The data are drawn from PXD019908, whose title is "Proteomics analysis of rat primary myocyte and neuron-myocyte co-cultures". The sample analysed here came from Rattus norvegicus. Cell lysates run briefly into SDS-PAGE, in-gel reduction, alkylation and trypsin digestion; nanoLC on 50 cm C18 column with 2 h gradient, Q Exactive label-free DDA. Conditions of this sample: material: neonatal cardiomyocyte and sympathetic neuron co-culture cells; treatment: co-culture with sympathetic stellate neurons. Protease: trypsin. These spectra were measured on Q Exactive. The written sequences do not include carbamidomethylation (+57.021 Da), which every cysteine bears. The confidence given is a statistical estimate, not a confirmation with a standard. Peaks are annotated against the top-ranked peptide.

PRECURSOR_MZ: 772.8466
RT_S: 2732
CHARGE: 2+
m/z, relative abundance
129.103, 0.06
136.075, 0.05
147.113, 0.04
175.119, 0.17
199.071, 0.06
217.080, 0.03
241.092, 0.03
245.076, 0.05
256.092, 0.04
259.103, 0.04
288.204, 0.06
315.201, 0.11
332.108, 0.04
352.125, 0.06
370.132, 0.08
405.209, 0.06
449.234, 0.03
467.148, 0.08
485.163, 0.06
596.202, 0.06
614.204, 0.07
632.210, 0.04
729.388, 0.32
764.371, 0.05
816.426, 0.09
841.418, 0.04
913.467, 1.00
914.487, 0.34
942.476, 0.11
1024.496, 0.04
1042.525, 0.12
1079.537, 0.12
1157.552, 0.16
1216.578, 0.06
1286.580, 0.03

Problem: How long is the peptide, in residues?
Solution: 16 amino acid residues.

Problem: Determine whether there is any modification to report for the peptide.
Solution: No modifications to list.

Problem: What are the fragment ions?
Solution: 175.119 y1 | 199.071 int. SE-H2O | 217.080 int. SE | 241.092 b4-H2O | 245.076 int. ED | 259.103 b4 | 332.108 int. SED | 370.132 b5-H2O | 405.209 y3 | 485.163 b6-H2O | 614.204 b7-H2O | 632.210 b7 | 729.388 y7 | 816.426 y8 | 913.467 y9 | 1024.496 y10-H2O | 1042.525 y10 | 1157.552 y11 | 1286.580 y12

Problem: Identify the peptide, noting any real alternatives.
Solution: GGGSEDEPSPGGLTER
Confidence: 99%

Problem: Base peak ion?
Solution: The signal at m/z 913.467 corresponds to y9, namely the last 9 residues (PSPGGLTER), charge 1+.

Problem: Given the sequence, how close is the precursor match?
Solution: With a calculated m/z of 772.8448, the error comes to +2.3 ppm.

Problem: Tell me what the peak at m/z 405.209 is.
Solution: The peak at m/z 405.209 is assigned to y3, which represents the last 3 residues (TER), charge 1+.